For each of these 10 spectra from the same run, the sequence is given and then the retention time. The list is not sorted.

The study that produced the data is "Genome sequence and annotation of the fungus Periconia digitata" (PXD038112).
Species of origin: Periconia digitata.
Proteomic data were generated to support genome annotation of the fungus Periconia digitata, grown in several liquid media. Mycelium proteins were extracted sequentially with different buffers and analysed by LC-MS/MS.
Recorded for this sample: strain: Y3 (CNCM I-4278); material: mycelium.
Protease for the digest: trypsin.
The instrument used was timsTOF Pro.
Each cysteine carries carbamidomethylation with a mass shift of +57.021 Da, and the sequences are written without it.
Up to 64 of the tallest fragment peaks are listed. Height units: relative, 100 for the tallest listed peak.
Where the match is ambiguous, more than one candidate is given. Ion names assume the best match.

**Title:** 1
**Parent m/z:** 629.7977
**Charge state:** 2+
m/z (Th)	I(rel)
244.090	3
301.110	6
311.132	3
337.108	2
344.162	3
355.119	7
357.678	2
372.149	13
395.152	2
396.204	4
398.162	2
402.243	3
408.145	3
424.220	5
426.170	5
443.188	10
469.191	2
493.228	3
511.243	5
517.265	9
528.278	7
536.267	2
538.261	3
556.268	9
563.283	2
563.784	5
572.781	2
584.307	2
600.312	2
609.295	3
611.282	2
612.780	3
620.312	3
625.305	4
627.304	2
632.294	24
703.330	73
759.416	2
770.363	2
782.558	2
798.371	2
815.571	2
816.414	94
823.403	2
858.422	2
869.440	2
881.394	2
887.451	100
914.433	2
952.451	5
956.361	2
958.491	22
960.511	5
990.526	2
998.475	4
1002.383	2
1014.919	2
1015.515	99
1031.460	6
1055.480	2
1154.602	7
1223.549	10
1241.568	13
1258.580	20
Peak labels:
y8	887.451
y10	1015.515
y7	816.414
y6	703.330
y5	632.294
y9	958.491
b4	372.149
b5	443.188
b6	556.268
y4	517.265
b4-NH3	355.119
b3	301.110
y10-NH3	998.475
b7-H2O	609.295
b2	244.090
b6-H2O	538.261
y3	402.243
b7	627.304
y11-H2O++	563.283
y8-H2O	869.440
Candidate: DQGAALADDNIR, probability 99%
RT: 17.5 min

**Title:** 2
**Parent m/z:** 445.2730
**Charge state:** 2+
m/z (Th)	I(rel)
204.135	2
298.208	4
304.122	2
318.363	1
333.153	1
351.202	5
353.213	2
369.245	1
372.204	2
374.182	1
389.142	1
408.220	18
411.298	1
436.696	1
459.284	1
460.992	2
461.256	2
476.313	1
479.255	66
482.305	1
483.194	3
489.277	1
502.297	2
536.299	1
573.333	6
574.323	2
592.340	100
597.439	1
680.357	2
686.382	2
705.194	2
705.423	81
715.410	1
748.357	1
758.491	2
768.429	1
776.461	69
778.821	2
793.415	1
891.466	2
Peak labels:
y6	592.340
y7	705.423
y8	776.461
y5	479.255
y4	408.220
y3	351.202
b3	298.208
y2	204.135
y7++	353.213
b4	411.298
int. AIIA	369.245
int. AGFG	333.153
Candidate: LAIIAGFGK, probability 99%
RT: 30.4 min

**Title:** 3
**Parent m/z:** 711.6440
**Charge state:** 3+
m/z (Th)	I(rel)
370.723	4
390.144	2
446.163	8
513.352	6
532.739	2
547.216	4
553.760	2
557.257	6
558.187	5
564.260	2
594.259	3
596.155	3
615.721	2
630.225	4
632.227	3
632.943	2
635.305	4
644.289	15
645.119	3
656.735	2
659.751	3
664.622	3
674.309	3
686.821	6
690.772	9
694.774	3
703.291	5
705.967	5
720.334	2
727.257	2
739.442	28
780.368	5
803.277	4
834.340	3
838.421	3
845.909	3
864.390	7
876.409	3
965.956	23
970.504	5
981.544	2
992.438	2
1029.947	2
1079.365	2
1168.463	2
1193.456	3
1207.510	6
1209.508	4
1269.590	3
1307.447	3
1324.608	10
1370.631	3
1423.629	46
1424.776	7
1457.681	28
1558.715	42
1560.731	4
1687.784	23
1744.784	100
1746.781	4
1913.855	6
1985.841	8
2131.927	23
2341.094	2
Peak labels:
y16	1744.784
y14	1558.715
y6	739.442
y13	1457.681
y17++	965.956
y15	1687.784
b4	446.163
y16-NH3++	864.390
y17-NH3	1913.855
y4	513.352
precursor-NH3+++	705.967
y11++	635.305
y11	1269.590
y12	1370.631
y13-H2O++	720.334
Candidate: SDWGETSTNGEDDPEPIKR, probability 99%
RT: 17.5 min

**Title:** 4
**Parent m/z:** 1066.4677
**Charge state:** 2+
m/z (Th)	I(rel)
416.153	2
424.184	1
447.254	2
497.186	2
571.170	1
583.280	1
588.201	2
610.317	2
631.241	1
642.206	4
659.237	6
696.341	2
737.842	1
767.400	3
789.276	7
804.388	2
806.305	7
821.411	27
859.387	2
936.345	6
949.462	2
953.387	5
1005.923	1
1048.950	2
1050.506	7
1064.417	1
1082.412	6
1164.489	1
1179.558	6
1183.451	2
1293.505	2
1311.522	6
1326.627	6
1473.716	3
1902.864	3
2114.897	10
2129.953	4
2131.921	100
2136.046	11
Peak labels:
precursor	2131.921
y7	821.411
b7-NH3	789.276
b7	806.305
y9	1050.506
b9	1082.412
y11	1326.627
b6	659.237
b11	1311.522
y10	1179.558
b8-NH3	936.345
b8	953.387
b6-NH3	642.206
y16	1902.864
y12	1473.716
b11-H2O	1293.505
b5	588.201
y5	610.317
y4	447.254
y7-NH3	804.388
y8	949.462
b3	416.153
b10	1183.451
b9-H2O	1064.417
int. FFE	424.184
a6	631.241
b5-NH3	571.170
Candidate: DNWDGAFFETQPNYNVSK, probability 99%
RT: 34.7 min

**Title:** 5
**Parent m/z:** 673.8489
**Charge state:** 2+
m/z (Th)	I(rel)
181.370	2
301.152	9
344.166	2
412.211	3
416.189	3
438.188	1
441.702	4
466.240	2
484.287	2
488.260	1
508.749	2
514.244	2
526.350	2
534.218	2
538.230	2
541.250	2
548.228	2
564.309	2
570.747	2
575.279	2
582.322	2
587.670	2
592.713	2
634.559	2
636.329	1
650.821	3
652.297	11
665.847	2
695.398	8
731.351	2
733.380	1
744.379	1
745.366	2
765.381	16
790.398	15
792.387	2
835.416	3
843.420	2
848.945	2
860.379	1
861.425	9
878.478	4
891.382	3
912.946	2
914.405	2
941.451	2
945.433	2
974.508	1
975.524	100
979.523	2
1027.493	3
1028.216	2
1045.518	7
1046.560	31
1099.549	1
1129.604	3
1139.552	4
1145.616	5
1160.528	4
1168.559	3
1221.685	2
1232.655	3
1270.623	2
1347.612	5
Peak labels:
y8	975.524
y9	1046.560
y6	765.381
y5	652.297
b3	301.152
b7	695.398
y10	1145.616
y7	878.478
y3	466.240
b6-H2O	564.309
b6	582.322
y8++	488.260
Candidate: SNVAPLIADQYR, probability 99%
RT: 25.3 min

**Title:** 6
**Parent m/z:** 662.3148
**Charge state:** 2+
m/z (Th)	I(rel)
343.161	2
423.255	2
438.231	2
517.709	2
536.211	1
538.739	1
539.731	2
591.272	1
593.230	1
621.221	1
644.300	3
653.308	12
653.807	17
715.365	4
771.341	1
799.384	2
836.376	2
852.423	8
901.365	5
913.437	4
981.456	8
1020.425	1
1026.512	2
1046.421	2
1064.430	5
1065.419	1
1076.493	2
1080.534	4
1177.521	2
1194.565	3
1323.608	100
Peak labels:
precursor-NH3++	653.807
precursor-H2O++	653.308
y7	981.456
y6	852.423
b8	1064.430
b7	901.365
y8	1080.534
y5	715.365
y9	1194.565
b8-H2O	1046.421
b9	1177.521
b3	343.161
y3	423.255
int. HYEY	593.230
Candidate: ENVEHYEYLK, probability 99%
RT: 14.6 min

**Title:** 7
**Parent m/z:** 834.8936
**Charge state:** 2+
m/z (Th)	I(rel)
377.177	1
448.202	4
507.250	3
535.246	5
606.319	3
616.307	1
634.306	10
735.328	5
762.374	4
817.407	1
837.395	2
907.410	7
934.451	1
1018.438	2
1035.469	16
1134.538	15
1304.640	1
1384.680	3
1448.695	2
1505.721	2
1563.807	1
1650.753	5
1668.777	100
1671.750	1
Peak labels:
precursor	1668.777
y9	1035.469
y10	1134.538
y8	907.410
y6	735.328
b6	535.246
b8	762.374
y4	448.202
a6	507.250
y15	1505.721
y14	1448.695
y9-NH3	1018.438
y12	1304.640
b7-H2O	616.307
b10	934.451
Candidate: YGGSGLVQATTWADDK, probability 99%
RT: 27.7 min

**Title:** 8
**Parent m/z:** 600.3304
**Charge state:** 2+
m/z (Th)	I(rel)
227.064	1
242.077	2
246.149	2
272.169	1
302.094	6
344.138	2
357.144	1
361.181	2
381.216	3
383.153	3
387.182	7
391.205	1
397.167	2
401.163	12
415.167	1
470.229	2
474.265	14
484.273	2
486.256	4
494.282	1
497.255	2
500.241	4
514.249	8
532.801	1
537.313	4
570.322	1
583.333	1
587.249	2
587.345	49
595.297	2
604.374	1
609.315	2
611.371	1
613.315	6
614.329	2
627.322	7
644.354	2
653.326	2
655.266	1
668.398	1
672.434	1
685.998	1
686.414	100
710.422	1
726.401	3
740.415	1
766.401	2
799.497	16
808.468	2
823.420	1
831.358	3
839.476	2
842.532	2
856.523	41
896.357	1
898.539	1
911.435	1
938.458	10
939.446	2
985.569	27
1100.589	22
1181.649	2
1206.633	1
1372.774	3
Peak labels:
y6	686.414
y5	587.345
y8	856.523
y9	985.569
y10	1100.589
y7	799.497
y4	474.265
b4	401.163
b5	514.249
b6	613.315
int. DEG	302.094
a5	486.256
b4-H2O	383.153
b7	726.401
y3	361.181
b3	344.138
b8	839.476
b6-H2O	595.297
y9-H2O++	484.273
y6-H2O	668.398
y5-NH3	570.322
Candidate: VDEGIVLLDAR, probability 99%
RT: 31.5 min

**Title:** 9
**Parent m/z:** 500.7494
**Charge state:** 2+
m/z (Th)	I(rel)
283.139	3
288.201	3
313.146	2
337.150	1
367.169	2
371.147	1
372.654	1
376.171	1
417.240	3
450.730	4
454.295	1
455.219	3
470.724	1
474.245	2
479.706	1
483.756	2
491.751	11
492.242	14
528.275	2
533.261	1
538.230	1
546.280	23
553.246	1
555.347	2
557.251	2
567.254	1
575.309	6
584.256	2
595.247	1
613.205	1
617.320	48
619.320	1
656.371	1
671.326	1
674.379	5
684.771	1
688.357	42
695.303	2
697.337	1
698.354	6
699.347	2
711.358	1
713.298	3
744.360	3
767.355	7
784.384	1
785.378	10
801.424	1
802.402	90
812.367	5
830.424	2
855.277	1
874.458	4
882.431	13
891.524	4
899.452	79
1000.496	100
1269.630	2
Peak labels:
precursor	1000.496
y7	802.402
y8	899.452
y5	617.320
y6	688.357
y4	546.280
precursor-NH3++	492.242
y8-NH3	882.431
precursor-H2O++	491.751
y7-NH3	785.378
y2	288.201
b7	713.298
y3	417.240
b5	455.219
int. PNA	283.139
b3	313.146
b7-H2O	695.303
b6	584.256
y4-H2O	528.275
y7-H2O	784.384
y6-NH3	671.326
Candidate: TPNAAEEIR, probability 99%
RT: 10.9 min

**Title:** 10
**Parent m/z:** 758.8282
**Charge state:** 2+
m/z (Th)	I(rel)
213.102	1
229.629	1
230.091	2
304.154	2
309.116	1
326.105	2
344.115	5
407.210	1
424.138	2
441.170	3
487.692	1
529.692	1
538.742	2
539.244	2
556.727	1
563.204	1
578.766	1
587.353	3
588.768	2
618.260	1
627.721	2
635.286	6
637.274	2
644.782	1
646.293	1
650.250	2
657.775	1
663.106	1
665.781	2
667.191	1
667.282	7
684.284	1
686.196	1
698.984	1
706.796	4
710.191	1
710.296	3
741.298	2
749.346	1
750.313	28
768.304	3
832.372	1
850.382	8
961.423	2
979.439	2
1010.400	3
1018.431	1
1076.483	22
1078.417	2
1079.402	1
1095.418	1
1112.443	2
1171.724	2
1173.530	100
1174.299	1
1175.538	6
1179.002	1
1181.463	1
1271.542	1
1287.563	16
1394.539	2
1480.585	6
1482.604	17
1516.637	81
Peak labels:
y10	1173.530
precursor	1516.637
precursor-NH3++	750.313
y9	1076.483
y11	1287.563
y7	850.382
y11-H2O++	635.286
b3	344.115
b4	441.170
b7	768.304
y8-H2O	961.423
y2	304.154
y8	979.439
b3-H2O	326.105
b10	1112.443
int. PPETN	539.244
b4-NH3	424.138
y9++	538.742
b6-NH3	650.250
y10-NH3++	578.766
y5-NH3	618.260
y6	749.346
y7-H2O	832.372
b10-NH3	1095.418
Candidate: DNNPPETNETTER, probability 99%
RT: 9.7 min